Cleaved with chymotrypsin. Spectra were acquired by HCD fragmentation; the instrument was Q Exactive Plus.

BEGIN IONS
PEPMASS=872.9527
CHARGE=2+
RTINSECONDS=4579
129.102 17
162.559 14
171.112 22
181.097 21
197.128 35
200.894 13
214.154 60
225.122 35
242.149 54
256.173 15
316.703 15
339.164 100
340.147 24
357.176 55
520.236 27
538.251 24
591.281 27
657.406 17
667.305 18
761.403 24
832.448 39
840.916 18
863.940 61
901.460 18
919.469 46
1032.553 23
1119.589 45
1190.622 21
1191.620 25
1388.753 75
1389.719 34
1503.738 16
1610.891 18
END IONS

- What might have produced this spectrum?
  QLDPTASISAKVNNSSL
P(correct): 0.99

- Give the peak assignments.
  y7 761.40; y8 832.45; y9 919.47; y10 1032.55; y11 1119.59; y12 1190.62; y14 1388.75; y15 1503.74; b2 242.15; b3 357.18; y9-H2O 901.46; b2-NH3 225.12; b3-H2O 339.16; b3-NH3 340.15; b5-NH3 538.25; a2 214.15; p-H2O++ 863.94; y12 iso1 1191.62

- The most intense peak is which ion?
  The annotation at m/z 339.164 is b3-H2O, which stands for the first 3 residues (QLD), charge 1+ after loss of water.

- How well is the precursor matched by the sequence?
  theoretical_mz=872.9574; error=-5.4 ppm.

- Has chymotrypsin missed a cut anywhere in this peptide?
  1 missed: after L2.